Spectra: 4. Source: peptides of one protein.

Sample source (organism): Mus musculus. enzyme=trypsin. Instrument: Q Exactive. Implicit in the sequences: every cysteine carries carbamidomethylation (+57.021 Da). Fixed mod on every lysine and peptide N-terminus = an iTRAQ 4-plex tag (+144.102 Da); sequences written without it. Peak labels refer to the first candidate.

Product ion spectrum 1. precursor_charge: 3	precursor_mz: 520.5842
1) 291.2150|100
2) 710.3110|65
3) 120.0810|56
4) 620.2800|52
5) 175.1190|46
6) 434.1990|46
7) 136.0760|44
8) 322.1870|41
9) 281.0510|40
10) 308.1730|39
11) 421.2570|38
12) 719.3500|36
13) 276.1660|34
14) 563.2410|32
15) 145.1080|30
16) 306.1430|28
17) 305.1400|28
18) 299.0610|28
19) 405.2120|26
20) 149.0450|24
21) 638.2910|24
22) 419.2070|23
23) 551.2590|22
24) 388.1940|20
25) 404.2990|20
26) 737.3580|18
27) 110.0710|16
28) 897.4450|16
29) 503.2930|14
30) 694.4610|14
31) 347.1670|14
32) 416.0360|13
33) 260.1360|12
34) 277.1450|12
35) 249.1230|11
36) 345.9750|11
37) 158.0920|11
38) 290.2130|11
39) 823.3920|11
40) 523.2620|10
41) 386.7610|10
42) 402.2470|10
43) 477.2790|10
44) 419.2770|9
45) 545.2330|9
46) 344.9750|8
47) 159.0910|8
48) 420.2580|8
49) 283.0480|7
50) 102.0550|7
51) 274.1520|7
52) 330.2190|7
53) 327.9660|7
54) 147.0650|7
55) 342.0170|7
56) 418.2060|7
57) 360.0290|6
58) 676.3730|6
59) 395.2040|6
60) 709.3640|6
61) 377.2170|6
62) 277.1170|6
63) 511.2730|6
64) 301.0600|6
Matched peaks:
- imm E, 102.0550
- imm F, 120.0810
- imm Y, 136.0760
- whole tag, 145.1080
- y1-NH3, 158.0920
- y1, 175.1190
- FE-CO internal, 249.1230
- b1, 260.1360
- FE internal, 277.1170
- y3, 347.1670
- b2, 388.1940
- y4, 434.1990
- a3, 523.2620
- y5-H2O, 545.2330
- b3, 551.2590
- y5, 563.2410
- b4-H2O, 620.2800
- b4, 638.2910
- a5, 709.3640
- y6, 710.3110
- b5-H2O, 719.3500
- b5, 737.3580
- y7, 823.3920
Candidate: DQYSVIFESGDR (very high)

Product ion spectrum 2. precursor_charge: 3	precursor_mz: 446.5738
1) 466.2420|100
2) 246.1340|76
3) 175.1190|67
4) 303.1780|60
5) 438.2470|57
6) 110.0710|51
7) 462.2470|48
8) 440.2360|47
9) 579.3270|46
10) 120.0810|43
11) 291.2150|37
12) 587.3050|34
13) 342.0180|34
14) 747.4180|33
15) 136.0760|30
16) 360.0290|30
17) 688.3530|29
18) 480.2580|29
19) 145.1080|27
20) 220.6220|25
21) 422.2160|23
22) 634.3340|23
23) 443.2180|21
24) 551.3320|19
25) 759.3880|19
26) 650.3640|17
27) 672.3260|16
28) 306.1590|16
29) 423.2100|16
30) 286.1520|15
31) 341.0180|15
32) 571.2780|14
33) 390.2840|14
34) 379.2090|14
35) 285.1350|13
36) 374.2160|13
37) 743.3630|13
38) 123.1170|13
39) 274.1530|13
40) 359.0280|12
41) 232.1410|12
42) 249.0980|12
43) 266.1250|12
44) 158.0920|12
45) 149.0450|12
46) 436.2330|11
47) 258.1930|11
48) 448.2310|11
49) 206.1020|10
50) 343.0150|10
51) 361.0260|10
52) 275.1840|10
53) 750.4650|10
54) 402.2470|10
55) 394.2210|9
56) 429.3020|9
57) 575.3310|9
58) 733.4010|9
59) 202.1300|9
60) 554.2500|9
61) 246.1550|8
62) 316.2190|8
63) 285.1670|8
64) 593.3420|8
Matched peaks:
- imm H, 110.0710
- imm F, 120.0810
- imm Y, 136.0760
- whole tag, 145.1080
- y1-NH3, 158.0920
- y1, 175.1190
- b1, 202.1300
- y3++, 220.6220
- HQ internal, 266.1250
- a2, 275.1840
- FH internal, 285.1350
- b2-H2O, 285.1670
- y2-NH3, 286.1520
- b2, 303.1780
- y3-NH3, 423.2100
- a3, 438.2470
- y3, 440.2360
- b3-H2O, 448.2310
- b3, 466.2420
- a4, 551.3320
- b4, 579.3270
- y4, 587.3050
- b5, 650.3640
- y5, 688.3530
- b6-H2O, 733.4010
- y6, 759.3880
Candidate: GTYLATFHQR (very high)

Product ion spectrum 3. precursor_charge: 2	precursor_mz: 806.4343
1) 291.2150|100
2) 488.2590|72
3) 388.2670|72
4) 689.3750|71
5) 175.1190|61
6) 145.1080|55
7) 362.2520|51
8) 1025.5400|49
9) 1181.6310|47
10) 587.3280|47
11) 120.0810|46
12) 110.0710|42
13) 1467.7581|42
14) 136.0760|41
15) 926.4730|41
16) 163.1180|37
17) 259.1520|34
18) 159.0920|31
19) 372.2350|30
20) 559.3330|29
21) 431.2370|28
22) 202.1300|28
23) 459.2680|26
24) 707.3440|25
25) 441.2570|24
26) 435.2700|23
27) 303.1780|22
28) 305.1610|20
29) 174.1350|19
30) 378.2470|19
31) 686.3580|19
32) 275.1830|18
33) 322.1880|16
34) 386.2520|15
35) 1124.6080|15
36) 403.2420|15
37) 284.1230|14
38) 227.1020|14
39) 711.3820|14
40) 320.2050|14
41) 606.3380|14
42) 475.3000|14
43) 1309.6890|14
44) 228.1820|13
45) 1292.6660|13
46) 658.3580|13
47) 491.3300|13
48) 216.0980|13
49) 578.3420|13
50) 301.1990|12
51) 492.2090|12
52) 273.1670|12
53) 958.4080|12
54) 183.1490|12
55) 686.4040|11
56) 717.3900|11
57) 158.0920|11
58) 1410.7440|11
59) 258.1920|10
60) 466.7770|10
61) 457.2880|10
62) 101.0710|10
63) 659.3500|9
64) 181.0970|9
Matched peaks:
- imm Q, 101.0710
- imm F, 120.0810
- whole tag, 145.1080
- y1-NH3, 158.0920
- a1, 174.1350
- y1, 175.1190
- b1, 202.1300
- a2, 275.1830
- b2, 303.1780
- y2-NH3, 305.1610
- y2, 322.1880
- a3, 403.2420
- b3, 431.2370
- y3, 435.2700
- b4, 488.2590
- TNFE internal, 492.2090
- a5, 559.3330
- b5, 587.3280
- y5, 711.3820
- y7, 926.4730
- y8, 1025.5400
- y9, 1124.6080
- y10, 1181.6310
- y11-NH3, 1292.6660
- y11, 1309.6890
- y12, 1410.7440
Candidate: GTQGVVTNFEIFR (very high)

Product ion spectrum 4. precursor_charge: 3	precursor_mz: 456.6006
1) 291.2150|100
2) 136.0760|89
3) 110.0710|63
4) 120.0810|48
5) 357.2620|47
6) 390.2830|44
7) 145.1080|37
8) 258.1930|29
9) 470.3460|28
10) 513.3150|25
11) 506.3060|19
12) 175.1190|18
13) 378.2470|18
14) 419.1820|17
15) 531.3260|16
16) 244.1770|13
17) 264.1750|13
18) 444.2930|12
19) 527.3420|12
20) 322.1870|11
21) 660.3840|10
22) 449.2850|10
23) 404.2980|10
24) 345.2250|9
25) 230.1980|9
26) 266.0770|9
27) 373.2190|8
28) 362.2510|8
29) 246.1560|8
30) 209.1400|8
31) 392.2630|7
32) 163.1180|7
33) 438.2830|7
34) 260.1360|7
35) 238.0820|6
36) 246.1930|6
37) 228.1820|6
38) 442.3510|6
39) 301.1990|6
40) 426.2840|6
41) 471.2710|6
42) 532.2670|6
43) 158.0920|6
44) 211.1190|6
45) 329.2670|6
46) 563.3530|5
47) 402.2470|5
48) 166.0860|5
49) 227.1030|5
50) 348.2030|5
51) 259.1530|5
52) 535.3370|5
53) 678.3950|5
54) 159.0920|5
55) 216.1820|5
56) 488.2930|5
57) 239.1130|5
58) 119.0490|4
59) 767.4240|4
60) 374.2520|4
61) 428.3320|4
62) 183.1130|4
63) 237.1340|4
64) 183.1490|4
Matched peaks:
- imm H, 110.0710
- imm F, 120.0810
- imm Y, 136.0760
- whole tag, 145.1080
- HV-CO internal, 209.1400
- a1, 230.1980
- HV internal, 237.1340
- b1, 258.1930
- y3++, 264.1750
- y1, 291.2150
- b2, 345.2250
- y2, 390.2830
- b3-H2O, 426.2840
- b3, 444.2930
- b4-H2O, 513.3150
- y3, 527.3420
- b4, 531.3260
- b5-H2O, 660.3840
- b5, 678.3950
Candidate: ISVSFYHVK (very high)

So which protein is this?
Eukaryotic translation initiation factor 3 subunit B (Eif3b, Q8JZQ9).

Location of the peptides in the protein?
DQYSVIFESGDR (293-304), GTYLATFHQR (335-344), GTQGVVTNFEIFR (525-537), ISVSFYHVK (576-584).

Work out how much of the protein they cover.
Of the 803 residues in the protein, the peptides cover 44, or 5%.